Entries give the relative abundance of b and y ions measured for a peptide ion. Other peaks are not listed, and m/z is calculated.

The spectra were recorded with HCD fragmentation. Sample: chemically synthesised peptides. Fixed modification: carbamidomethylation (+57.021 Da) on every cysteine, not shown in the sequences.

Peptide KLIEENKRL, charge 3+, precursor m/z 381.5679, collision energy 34
132.1019 2 y1+
208.6526 2 y3++
242.1863 4 b2+
265.6741 9 y4++
288.2030 18 y2+
330.1954 2 y5++
355.2704 6 b3+
394.7167 21 y6++
416.2980 25 y3+
451.2587 25 y7++
484.3130 2 b4+
507.8008 9 y8++
530.3409 27 y4+
613.3555 1 b5+
659.3835 41 y5+
788.4261 100 y6+
901.5101 17 y7+

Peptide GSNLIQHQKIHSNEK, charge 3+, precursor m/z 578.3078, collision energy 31
145.0608 14 b2+
147.1128 13 y1+
259.1037 32 b3+
276.1554 3 y2+
307.6483 5 y5++
372.1878 21 b4+
390.1983 5 y3+
428.2378 5 y7++
477.2303 16 y4+
485.2718 4 b5+
492.2671 12 y8++
560.3171 3 b10++
560.7965 40 y9++
614.2892 30 y5+
624.8258 28 y10++
628.8466 4 b11++
672.3625 10 b12++
681.3679 100 y11++
727.3734 14 y6+
729.3840 8 b13++
737.9099 47 y12++
793.9053 8 b14++
794.9313 39 y13++
855.4683 7 y7+
878.4479 2 b8+
983.5269 7 y8+
1006.5428 1 b9+
1120.5858 7 y9+

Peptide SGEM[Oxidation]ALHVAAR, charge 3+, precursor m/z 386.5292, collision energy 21
145.0608 26 b2+
175.1190 2 y1+
246.1561 3 y2+
274.1034 7 b3+
277.1639 12 y5++
317.1932 15 y3+
333.7059 7 y6++
369.2245 20 y7++
371.6631 7 b7++
416.2616 19 y4+
421.1388 2 b4+
442.7422 58 y8++
492.1759 2 b5+
507.2635 54 y9++
535.7742 100 y10++
553.3205 17 y5+
605.2599 1 b6+
666.4045 5 y6+
737.4417 5 y7+
742.3188 2 b7+

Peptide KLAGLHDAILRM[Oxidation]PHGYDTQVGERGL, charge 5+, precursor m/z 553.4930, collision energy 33
132.1019 1 y1+
242.1863 3 b2+
266.1479 3 y5++
310.6976 2 b6++
313.2234 1 b3+
315.6821 4 y6++
345.2245 6 y3+
368.2110 3 b7++
403.7296 2 b8++
460.2716 1 b9++
474.2671 7 y4+
483.3289 3 b5+
523.9609 3 b14+++
531.2885 100 y5+
542.9681 5 b15+++
597.3225 3 b16+++
630.3569 42 y6+
635.6649 20 b17+++
668.3819 1 b12++
669.3474 10 b18+++
712.0336 4 b19+++
735.4148 1 b7+
758.4155 2 y7+
785.4377 2 b14++

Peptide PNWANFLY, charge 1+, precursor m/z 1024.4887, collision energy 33
212.1030 100 b2+
398.1823 87 b3+
469.2194 44 b4+
583.2623 38 b5+
730.3307 43 b6+
843.4148 12 b7+

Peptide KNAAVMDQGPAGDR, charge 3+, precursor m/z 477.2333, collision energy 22
175.1190 4 y1+
243.1452 1 b2+
258.1323 78 y5++
286.6430 38 y6++
290.1459 2 y2+
308.1678 4 b6++
314.1823 3 b3+
347.1674 25 y3+
350.6723 11 y7++
365.6812 13 b7++
385.2194 10 b4+
408.1858 5 y8++
418.2045 23 y4+
429.7105 9 b8++
458.2213 29 b9++
473.7060 10 y9++
484.2878 76 b5+
506.7477 2 b10++
515.2573 100 y5+
523.2402 2 y10++
572.2787 99 y6+
615.3283 39 b6+
700.3373 11 y7+
730.3552 27 b7+
815.3642 10 y8+
858.4138 14 b8+
915.4353 19 b9+

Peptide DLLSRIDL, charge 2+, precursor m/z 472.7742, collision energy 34
132.1019 8 y1+
229.1183 51 b2+
247.1288 7 y2+
293.1714 2 b5++
342.2024 3 b3+
358.7187 5 y6++
516.3140 6 y4+
585.3355 18 b5+
603.3461 77 y5+
698.4196 6 b6+
716.4301 100 y6+
813.4465 6 b7+

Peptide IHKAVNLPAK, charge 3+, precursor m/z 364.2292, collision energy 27
147.1128 34 y1+
158.1050 10 y3++
214.6470 2 y4++
218.1499 22 y2+
251.1503 19 b2+
275.1790 2 b5++
315.2027 100 y3+
332.2005 7 b6++
379.2452 4 b3+
388.7425 7 b7++
420.7687 16 y8++
428.2867 17 y4+
437.2689 4 b8++
450.2823 8 b4+
472.7874 2 b9++
489.2982 80 y9++
542.3297 12 y5+
549.3508 12 b5+
641.3981 6 y6+
663.3937 20 b6+
712.4352 29 y7+
776.4777 7 b7+
840.5302 9 y8+